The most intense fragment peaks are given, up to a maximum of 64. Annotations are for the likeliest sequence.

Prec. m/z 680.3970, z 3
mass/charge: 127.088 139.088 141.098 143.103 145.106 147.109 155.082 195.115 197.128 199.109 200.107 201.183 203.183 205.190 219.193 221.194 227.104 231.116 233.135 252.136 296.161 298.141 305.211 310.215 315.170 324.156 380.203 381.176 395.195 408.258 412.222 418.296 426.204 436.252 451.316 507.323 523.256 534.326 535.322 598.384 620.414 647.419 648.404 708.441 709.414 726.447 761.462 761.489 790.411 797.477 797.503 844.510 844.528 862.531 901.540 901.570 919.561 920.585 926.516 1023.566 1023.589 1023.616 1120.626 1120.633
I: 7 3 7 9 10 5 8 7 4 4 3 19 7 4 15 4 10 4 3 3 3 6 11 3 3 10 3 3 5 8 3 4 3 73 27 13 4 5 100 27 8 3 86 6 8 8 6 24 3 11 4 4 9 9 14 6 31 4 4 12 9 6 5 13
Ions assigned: 451.316: y1, 598.384: y2, 726.447: y3, 797.477: y4, 926.516: y5, 1023.589: y6, 1120.633: y7, 436.252: b1, 535.322: b2, 648.404: b3, 761.489: b4, 862.531: b5, 919.561: b6, 709.414: y3-NH3, 844.528: b5-H2O, 901.540: b6-H2O, 408.258: a1, 507.323: a2, 620.414: a3, 127.088: internal GP-CO, 155.082: internal GP, 195.115: internal PP, 199.109: internal PE-CO, 227.104: internal PE, 298.141: internal PEA, 324.156: internal PPE, 381.176: internal GPPE, 395.195: internal PPEA, 305.211: intact tag
Ranking:
* (itraq8)-MVIITGPPEAQFK(itraq8) (confidence 99%)
PTMs: an iTRAQ 8-plex tag on the N-terminus and an iTRAQ 8-plex tag on K13 | Calculated monoisotopic mass: 2038.1746 Da | Mass error: -2.7 ppm | Backbone bonds with an ion: 12 of 12 | Neutral mass: 2038.169 Da

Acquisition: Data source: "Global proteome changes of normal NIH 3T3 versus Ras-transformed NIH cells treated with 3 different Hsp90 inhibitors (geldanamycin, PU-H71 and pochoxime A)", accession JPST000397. Sample from Mus musculus. Experimental condition: material: cultured fibroblast cells; time: 24 h treatment; medium: DMEM with 10% fetal bovine serum; mixed in run: normal NIH-3T3 and Ras-transformed NIH-3T3 cells treated with vehicle (DMSO), geldanamycin, PU-H71 or pochoxime A. Digestion of the proteins employed trypsin. Instrument for these spectra: TripleTOF 5600.